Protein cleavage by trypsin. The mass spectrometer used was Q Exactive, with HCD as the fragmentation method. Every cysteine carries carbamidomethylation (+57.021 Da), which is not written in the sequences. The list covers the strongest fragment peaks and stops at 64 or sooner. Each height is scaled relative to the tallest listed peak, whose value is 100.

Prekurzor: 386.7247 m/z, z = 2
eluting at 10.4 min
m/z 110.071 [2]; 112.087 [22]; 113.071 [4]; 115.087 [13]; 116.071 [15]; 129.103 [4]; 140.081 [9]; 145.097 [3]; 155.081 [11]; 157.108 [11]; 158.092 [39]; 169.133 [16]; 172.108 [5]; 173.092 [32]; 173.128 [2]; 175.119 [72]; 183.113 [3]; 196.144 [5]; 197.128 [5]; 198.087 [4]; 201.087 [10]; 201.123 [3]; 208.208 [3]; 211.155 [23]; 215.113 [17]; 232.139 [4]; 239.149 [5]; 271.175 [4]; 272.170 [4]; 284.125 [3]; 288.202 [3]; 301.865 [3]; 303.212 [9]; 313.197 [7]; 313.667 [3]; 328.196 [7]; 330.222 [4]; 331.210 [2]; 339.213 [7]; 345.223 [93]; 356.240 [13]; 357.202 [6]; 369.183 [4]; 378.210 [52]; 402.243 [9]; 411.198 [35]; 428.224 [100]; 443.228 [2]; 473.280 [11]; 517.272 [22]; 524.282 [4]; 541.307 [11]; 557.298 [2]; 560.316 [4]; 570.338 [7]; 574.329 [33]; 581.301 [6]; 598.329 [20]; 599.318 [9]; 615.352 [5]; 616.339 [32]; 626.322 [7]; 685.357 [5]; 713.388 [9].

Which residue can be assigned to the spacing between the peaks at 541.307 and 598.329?
The gap equals 57.022 and corresponds to glycine (G), which has a residue mass of 57.021.

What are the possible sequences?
{"RVGDLGR": "99%"}

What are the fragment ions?
mz,ion
112.087,imm(R-NH3)
157.108,y1-H2O
158.092,y1-NH3
175.119,y1
215.113,y2-NH3
232.139,y2
239.149,b2-NH3
313.197,b3
328.196,y3-NH3
345.223,y3
378.210,parent-NH3++
411.198,b4-NH3
428.224,b4
443.228,y4-NH3
517.272,y5
524.282,b5-NH3
541.307,b5
570.338,a6
581.301,b6-NH3
598.329,b6
599.318,y6-NH3
616.339,y6

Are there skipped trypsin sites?
1 altogether: after R1.

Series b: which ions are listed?
b3, b4, b5 and b6.

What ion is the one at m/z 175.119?
The ion y1 gives the peak at m/z 175.119; it corresponds to the last residue (R), charge 1+.